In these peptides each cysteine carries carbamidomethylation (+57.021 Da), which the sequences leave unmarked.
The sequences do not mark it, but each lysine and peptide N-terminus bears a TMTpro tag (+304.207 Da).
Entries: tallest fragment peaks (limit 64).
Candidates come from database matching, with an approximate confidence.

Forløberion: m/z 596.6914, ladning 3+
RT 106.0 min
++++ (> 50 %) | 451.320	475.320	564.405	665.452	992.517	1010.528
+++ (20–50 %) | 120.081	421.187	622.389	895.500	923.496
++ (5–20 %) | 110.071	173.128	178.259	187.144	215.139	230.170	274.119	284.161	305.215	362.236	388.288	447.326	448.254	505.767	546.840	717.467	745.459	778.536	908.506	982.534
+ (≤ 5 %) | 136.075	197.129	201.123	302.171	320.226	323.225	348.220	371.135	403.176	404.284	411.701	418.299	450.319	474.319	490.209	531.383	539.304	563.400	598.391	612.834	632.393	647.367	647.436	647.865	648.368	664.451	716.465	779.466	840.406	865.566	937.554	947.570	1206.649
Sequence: GIFN(-17.03)GFSITLK (confidence 70%)
Identified fragments: 120.081 is imm(F), 173.128 is internal-SI-CO, 187.144 is internal-IT-CO, 197.129 is internal-IT-H2O, 201.123 is internal-SI, 215.139 is internal-IT, 284.161 is internal-SIT-H2O, 302.171 is internal-SIT, 305.215 is tag ion, 362.236 is b1, 447.326 is a2, 451.320 is y1, 475.320 is b2, 564.405 is y2, 622.389 is b3, 647.436 is y3-H2O, 648.368 is y9-H2O 2+, 665.452 is y3, 778.536 is y4, 865.566 is y5, 895.500 is a6, 923.496 is b6, 982.534 is a7, 992.517 is b7-H2O, 1010.528 is b7, 1206.649 is b9-H2O

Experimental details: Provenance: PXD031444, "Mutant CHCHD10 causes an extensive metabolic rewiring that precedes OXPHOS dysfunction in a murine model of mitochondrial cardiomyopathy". Sample from Mus musculus. Experimental condition: material: heart. Cleaved with trypsin. Peptides were fragmented with HCD and the spectra were recorded on Orbitrap Fusion Lumos.